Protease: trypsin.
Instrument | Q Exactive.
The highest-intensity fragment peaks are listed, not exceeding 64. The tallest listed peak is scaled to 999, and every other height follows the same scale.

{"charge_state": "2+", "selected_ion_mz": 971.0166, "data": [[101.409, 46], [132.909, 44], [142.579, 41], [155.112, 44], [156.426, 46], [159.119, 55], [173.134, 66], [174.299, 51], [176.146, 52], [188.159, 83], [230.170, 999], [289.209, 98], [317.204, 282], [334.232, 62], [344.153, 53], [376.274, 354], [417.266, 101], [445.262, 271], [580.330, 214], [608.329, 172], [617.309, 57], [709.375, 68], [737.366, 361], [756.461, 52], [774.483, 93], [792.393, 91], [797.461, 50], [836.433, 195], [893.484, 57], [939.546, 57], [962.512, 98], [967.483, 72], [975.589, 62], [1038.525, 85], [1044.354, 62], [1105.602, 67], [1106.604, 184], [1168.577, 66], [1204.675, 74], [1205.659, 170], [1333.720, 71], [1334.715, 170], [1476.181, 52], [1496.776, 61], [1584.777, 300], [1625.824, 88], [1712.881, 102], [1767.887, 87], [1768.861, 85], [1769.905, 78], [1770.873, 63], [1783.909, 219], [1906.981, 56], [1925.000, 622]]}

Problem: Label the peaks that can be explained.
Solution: 230.170 [tag ion], 289.209 [a1], 317.204 [b1], 376.274 [y1], 417.266 [a2], 445.262 [b2], 580.330 [a3], 608.329 [b3], 709.375 [a4], 737.366 [b4], 774.483 [y4], 836.433 [b5], 962.512 [prec-NH3^2], 967.483 [b6], 1038.525 [b7], 1105.602 [y7], 1204.675 [y8], 1333.720 [y9], 1496.776 [y10]

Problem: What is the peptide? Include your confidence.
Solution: [TMT6plex]-SQYEVMAEQNRK[TMT6plex]
Match confidence: very strong
Alternative assignments: none

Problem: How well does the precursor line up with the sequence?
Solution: The calculated m/z is 971.0168, so the error is -0.3 ppm.

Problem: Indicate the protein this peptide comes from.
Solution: Keratin, type I cytoskeletal 19 (KRT19, P08727), residues 254 to 265.

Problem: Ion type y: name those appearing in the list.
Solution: y1, y4, y7, y8, y9 and y10.